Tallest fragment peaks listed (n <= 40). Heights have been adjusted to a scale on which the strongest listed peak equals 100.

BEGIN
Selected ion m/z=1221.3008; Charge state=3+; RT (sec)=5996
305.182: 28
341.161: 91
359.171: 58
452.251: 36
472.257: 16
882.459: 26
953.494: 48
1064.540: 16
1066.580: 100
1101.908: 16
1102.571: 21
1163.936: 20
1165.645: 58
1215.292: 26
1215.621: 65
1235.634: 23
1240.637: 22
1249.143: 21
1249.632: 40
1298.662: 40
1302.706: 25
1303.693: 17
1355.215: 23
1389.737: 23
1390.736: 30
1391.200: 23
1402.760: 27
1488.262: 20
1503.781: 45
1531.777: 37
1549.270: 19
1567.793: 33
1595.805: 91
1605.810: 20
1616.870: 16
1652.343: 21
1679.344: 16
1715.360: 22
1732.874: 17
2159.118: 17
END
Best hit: ATWIGASGDQTFLRIDEALINSHVLATSEIFASK (0.90)
Mods: none
Elemental formula: C164H257N43O52
Precursor error: +0.5 ppm
Explained intensity: 81%
Cleavages seen: 17 of 33
Species: Mus musculus
Residues the ladder does not order: A1-T2, G5-A6, G8-D16, E17-L19, T27-E29, A32-K34
Peaks accounted for: y10+ at 1066.580; b3-H2O+ at 341.161; y30++ at 1595.805; precursor-NH3+++ at 1215.621; b3+ at 359.171; y11+ at 1165.645; y9+ at 953.494; y14+ at 1503.781; b24++ at 1298.662; y28++ at 1531.777; y4+ at 452.251; b26++ at 1390.736; y3+ at 305.182; y8+ at 882.459; precursor-H2O+++ at 1215.292; y12+ at 1302.706; b25++ at 1355.215; y13+ at 1389.737; y31++ at 1652.343; b23++ at 1249.143; y27++ at 1488.262; b30++ at 1605.810; y32+++ at 1163.936; b29++ at 1549.270; b20+ at 2159.118; b16+ at 1732.874; y15+ at 1616.870; b4+ at 472.257; y31+++ at 1101.908; b31++ at 1679.344

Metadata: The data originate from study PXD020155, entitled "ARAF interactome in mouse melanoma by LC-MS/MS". The sample under study is from Mus musculus. Recorded for this sample: strain: NRAS-mutated mouse melanoma cells; material: cultured melanoma cells; medium: HAM F-12 with 10% fetal bovine serum; extract: anti-ARAF immunoprecipitation, on-bead tryptic digest. The sample was digested using trypsin. Precursors were fragmented using HCD; instrument: Q Exactive HF-X.